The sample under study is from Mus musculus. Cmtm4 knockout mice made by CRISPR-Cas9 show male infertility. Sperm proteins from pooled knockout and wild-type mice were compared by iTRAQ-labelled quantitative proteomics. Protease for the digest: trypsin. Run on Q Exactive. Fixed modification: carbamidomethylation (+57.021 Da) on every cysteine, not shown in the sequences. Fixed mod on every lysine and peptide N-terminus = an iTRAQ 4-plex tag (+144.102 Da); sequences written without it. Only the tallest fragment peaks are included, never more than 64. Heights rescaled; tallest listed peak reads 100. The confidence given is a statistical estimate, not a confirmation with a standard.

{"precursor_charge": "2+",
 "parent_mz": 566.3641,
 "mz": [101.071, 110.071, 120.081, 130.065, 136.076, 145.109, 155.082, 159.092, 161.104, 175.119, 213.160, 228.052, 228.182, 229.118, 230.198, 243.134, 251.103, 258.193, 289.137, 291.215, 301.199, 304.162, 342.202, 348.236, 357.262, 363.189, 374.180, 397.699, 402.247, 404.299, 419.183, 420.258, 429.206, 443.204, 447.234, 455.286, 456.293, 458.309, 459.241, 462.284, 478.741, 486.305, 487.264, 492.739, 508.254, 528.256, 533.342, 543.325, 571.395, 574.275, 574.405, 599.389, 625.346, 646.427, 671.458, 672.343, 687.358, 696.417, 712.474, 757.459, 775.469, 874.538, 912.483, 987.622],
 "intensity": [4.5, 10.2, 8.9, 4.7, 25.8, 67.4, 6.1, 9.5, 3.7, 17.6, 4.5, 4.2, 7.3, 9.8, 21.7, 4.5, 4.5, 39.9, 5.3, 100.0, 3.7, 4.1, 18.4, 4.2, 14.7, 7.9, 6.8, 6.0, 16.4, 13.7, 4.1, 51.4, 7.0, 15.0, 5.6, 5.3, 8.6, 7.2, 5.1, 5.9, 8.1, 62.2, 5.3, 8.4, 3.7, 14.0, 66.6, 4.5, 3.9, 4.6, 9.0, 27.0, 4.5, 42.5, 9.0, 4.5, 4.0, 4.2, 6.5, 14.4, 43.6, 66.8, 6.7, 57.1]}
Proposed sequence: IVEILEK (confidence 0.98)
PTMs: only the fixed ones; Formula: C47[13C]6H94N10[15N]2O14; Calculated mass: 1130.7154 Da; Mass error: -1.6 ppm; Explained intensity: 66%; Backbone bonds with an ion: 6 of 6; Precursor neutral mass: 1130.714 Da
Matched peaks: y1 = 291.215, y2 = 420.258, y3 = 533.342, y4 = 646.427, y5 = 775.469, y6 = 874.538, b1 = 258.193, b2 = 357.262, b3 = 486.305, b4 = 599.389, b5 = 712.474, y2-H2O = 402.247, y5-H2O = 757.459, a1 = 230.198, a3 = 458.309, a4 = 571.395, int. VE = 229.118, int. EI = 243.134, int. VEI = 342.202, int. VEIL = 455.286, tag ion = 145.109